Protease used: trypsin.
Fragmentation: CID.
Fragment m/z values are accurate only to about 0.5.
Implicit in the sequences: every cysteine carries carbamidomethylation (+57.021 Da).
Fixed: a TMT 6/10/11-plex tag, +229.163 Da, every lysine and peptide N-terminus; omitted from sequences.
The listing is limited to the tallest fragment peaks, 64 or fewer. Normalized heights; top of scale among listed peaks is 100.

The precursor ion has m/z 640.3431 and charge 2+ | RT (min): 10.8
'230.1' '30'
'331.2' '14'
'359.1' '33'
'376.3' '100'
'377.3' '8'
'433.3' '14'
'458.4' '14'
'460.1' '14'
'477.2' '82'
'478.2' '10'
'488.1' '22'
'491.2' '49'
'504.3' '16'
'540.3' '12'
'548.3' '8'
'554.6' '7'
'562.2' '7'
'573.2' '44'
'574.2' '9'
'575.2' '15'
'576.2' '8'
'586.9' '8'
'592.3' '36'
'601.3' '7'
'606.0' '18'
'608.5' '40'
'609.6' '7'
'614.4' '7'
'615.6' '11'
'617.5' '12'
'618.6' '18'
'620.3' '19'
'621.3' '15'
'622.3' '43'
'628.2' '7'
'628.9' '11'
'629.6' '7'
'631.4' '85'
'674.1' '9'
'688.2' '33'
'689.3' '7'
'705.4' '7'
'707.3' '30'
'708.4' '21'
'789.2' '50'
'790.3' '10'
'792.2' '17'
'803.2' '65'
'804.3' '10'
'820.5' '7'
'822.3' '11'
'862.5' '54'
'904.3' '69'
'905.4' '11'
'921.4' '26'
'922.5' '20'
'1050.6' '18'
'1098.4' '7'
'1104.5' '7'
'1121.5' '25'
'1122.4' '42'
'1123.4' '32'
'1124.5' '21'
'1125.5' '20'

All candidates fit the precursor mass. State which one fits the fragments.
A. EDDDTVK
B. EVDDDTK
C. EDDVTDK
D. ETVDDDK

Option B: EVDDDTK.

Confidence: near certain
Peaks accounted for: 376.3 = y1, 477.2 = y2, 592.3 = y3, 707.3 = y4, 822.3 = y5, 921.4 = y6, 359.1 = b1, 573.2 = b3, 688.2 = b4, 803.2 = b5, 904.3 = b6, 460.1 = y2-NH3, 575.2 = y3-NH3, 331.2 = a1, 631.4 = prec-H2O++, 377.3 = y1 isotope, 478.2 = y2 isotope, 576.2 = y3-NH3 isotope, 905.4 = b6 isotope, 922.5 = y6 isotope